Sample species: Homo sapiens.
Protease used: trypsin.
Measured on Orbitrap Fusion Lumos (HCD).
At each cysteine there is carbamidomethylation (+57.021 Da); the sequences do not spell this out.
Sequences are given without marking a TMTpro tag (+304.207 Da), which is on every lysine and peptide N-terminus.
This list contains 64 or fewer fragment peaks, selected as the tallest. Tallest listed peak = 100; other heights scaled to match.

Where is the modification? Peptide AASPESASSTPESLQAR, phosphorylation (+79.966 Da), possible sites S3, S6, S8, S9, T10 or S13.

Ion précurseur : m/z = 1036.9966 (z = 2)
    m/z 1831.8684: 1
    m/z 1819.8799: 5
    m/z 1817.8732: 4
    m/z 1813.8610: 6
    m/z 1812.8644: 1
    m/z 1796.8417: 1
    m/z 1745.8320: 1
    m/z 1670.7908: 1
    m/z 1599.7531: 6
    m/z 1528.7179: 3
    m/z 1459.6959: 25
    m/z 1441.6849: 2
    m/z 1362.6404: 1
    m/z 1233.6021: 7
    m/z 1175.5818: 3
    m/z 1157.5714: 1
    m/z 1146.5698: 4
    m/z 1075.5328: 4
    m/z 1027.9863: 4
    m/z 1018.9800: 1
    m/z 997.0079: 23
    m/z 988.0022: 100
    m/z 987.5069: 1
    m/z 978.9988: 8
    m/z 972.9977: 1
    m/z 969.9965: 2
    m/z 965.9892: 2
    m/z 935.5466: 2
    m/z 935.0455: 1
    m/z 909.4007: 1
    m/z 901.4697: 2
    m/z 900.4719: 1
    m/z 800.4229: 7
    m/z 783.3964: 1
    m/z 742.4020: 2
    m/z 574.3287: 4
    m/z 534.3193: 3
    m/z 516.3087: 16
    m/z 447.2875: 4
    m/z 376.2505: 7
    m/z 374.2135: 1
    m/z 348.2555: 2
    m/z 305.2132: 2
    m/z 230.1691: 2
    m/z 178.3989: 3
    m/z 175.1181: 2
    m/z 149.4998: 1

Site assignment: S3 (AAS(+79.97)PESASSTPESLQAR). Modification at S3 explains y12 at 1233.6021, y13 at 1362.6404 and y14 at 1459.6959; modification at S6 does not. Ion(s) y10 at 1075.5328, y12 at 1233.6021 and y14 at 1459.6959: match for S3, no match for S8. Take y10 at 1075.5328, y12 at 1233.6021 and y14 at 1459.6959: this evidence fits S3 and not S9.

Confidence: almost certain, 99%
Peak assignments:
988.0022 precursor-H3PO4++
1459.6959 y14
516.3087 b3-H3PO4
1233.6021 y12
800.4229 y7
376.2505 b1
1599.7531 y16-H3PO4
447.2875 b2
574.3287 y5
1075.5328 y10
1027.9863 precursor-H2O++
1146.5698 y11
1528.7179 y15-H3PO4
1175.5818 b10-H3PO4
305.2132 cleaved tag
1441.6849 y14-H2O
348.2555 a1
175.1181 y1
901.4697 y8
742.4020 b5-H3PO4
900.4719 b7-H3PO4
987.5069 b8-H3PO4
374.2135 y3
909.4007 b6-H2O
783.3964 y7-NH3
1362.6404 y13